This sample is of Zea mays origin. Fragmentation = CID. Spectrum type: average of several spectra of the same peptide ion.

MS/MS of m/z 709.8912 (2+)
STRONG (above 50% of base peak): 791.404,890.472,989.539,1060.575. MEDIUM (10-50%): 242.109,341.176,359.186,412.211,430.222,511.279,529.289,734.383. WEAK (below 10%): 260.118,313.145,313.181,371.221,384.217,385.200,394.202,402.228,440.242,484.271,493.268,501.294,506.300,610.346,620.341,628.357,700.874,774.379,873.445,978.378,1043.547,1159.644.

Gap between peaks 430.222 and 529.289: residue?
That is a gap of 99.067, so it matches valine (V) (residue mass 99.068).

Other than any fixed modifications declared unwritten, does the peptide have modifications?
No, nothing to report.

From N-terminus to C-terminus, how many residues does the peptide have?
It has 14 residues.

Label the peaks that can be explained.
506.300 -> y4, 620.341 -> y5, 734.383 -> y6, 791.404 -> y7, 890.472 -> y8, 989.539 -> y9, 1060.575 -> y10, 1159.644 -> y11, 260.118 -> b3, 359.186 -> b4, 430.222 -> b5, 529.289 -> b6, 628.357 -> b7, 774.379 -> y7-NH3, 873.445 -> y8-NH3, 1043.547 -> y10-NH3, 242.109 -> b3-H2O, 341.176 -> b4-H2O, 412.211 -> b5-H2O, 511.279 -> b6-H2O, 610.346 -> b7-H2O, 402.228 -> a5, 501.294 -> a6, 700.874 -> parent-H2O++, 371.221 -> int. TVAV

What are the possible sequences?
  SATVAVVGNNFLAR	very strong, 99%